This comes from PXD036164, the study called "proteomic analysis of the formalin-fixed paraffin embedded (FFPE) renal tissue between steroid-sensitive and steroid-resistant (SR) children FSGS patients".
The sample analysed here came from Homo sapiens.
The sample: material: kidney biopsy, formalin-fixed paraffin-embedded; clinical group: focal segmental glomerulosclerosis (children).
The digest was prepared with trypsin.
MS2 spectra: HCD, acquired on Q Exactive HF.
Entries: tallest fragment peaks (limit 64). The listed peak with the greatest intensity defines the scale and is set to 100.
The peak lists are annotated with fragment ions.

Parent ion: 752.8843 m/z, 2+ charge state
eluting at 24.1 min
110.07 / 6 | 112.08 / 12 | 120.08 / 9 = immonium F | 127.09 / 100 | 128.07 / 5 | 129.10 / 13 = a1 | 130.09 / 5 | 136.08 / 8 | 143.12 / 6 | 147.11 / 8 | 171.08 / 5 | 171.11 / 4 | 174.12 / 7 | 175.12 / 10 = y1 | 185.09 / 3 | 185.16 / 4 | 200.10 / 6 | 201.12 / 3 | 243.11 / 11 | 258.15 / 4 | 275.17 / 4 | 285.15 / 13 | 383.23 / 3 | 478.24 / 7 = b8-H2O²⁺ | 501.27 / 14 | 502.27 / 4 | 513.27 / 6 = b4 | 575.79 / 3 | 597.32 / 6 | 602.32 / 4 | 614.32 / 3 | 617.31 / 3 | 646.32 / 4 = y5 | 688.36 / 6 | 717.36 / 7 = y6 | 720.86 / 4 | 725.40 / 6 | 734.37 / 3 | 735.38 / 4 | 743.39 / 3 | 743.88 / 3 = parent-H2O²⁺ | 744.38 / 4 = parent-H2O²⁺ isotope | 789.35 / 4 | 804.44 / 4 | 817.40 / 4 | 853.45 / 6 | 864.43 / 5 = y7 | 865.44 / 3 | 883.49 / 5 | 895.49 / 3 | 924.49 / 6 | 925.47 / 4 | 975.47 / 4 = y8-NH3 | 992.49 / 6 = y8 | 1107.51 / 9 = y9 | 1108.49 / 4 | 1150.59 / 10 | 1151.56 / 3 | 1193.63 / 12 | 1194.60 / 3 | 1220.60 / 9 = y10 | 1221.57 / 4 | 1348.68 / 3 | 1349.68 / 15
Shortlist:
1. K[Formyl]QIDQFANEVER | fair, 75%
Precursor neutral mass: 1503.754 Da